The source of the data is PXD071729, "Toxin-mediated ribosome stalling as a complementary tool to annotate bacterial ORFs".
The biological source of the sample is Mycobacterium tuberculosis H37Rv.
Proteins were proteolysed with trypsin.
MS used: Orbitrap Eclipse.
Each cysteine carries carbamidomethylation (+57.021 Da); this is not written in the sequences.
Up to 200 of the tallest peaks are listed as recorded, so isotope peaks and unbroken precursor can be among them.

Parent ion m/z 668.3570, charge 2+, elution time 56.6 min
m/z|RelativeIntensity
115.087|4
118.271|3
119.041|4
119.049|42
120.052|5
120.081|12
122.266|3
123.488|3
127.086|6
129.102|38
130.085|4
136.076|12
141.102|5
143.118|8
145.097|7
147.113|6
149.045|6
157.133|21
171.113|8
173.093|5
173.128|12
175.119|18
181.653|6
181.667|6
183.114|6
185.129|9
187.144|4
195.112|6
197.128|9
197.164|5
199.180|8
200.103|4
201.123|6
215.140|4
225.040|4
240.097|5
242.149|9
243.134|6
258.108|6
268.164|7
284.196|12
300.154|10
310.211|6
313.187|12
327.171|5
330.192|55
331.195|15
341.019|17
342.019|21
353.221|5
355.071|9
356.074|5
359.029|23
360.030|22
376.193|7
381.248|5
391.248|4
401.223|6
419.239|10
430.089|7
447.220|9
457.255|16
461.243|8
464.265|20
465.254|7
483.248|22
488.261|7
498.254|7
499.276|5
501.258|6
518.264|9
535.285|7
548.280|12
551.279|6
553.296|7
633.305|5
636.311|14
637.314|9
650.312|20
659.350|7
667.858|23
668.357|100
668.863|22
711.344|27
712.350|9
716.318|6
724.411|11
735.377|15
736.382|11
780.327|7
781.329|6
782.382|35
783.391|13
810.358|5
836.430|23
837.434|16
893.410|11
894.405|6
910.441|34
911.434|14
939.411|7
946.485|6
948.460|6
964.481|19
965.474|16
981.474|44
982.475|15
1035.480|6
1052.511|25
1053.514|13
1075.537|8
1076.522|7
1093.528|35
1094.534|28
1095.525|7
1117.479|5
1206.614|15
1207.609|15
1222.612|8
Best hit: IGLAAQAYSSAQR [confident, 99%]
Elemental formula: C57H94N18O19
Error: +3.9 ppm
Cleavages seen: 10 of 12
Marked peaks: 136.076 Y immonium, 143.118 a2, 171.113 b2, 175.119 y1, 242.149 int GLA, 284.196 b3, 313.187 int GLAA, 461.243 y4, 548.280 y5, 659.350 precursor-H2O++, 668.357 precursor++, 668.863 precursor++ isotope, 711.344 y6, 712.350 y6 isotope, 782.382 y7, 783.391 y7 isotope, 893.410 y8-NH3, 910.441 y8, 981.474 y9, 982.475 y9 isotope, 1035.480 y10-NH3, 1052.511 y10, 1053.514 y10 isotope, 1222.612 y12
Probably mixed in: KLEQTVGDAFAR, charge 2, m/z 667.86; its peaks: 464.265 y4, 636.311 y6, 735.377 y7, 836.430 y8, 964.481 y9, 1093.528 y10, 1206.614 y11